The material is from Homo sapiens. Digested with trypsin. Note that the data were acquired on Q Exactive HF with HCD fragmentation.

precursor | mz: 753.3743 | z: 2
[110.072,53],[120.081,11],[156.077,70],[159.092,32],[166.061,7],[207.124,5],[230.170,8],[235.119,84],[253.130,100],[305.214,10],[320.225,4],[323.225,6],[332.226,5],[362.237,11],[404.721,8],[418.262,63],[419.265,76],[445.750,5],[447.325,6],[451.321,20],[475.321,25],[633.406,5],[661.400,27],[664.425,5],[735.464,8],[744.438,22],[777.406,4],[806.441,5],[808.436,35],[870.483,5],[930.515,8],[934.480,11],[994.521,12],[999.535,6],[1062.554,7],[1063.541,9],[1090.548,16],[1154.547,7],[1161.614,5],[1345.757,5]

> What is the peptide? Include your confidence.
1. (+304.21)-GIWM(+15.99)WC(+57.02)VPH 99%

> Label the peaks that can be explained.
110.072: imm H, 156.077: y1, 159.092: imm W, 235.119: y2-H2O, 253.130: y2, 305.214: cleaved tag, 362.237: b1, 447.325: a2, 475.321: b2, 633.406: a3, 661.400: b3, 744.438: b4-CH4SO, 808.436: b4, 930.515: b5-CH4SO, 994.521: b5, 1090.548: b6-CH4SO, 1154.547: b6

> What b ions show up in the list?
b1, b2, b3, b4, b5 and b6.

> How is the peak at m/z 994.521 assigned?
The peak at m/z 994.521 is b5: the first 5 residues (GIWMW), charge 1+.

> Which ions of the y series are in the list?
y1 and y2.